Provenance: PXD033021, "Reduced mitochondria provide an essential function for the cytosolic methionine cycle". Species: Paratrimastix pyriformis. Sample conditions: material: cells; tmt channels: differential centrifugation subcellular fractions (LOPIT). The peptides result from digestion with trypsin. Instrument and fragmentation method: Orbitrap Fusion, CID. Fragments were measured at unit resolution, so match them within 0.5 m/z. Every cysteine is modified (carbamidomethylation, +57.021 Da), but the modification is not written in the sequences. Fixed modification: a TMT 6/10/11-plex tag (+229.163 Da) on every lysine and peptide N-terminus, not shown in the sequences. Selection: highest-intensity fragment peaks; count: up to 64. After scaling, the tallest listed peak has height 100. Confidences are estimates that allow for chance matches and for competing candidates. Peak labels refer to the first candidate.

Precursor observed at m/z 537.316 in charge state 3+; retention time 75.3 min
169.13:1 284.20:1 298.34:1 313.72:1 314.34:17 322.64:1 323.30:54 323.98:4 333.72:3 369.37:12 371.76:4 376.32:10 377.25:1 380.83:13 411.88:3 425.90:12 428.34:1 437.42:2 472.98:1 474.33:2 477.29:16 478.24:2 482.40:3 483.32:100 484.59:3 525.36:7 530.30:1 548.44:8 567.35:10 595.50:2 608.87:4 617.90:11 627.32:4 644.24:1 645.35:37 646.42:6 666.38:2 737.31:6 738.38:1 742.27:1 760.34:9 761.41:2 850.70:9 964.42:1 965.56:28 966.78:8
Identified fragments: 376.32 [y1], 477.29 [y2], 548.44 [y3], 645.35 [y4], 323.30 [y4^2], 760.34 [y5], 380.83 [y5^2], 437.42 [y6^2], 482.40 [b2], 666.38 [b4], 333.72 [b4^2], 737.31 [b5], 369.37 [b5^2], 850.70 [b6], 425.90 [b6^2], 965.56 [b7], 483.32 [b7^2], 617.90 [b10^2], 627.32 [y4-H2O], 371.76 [y5-H2O^2], 608.87 [b10-H2O^2], 567.35 [b9^2 or a3], 377.25 [y1 isotope], 478.24 [y2 isotope], 646.42 [y4 isotope], 738.38 [b5 isotope], 761.41 [y5 isotope]
Proposed peptide: HDLAALDPATK - 0.99
Molecular formula: C66[13C]8H122N16[15N]2O21
Monoisotopic mass: 1608.9241 Da
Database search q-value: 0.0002
Protein's organism: Paratrimastix pyriformis
Stretches of unproven order: H1-D2, L3-A4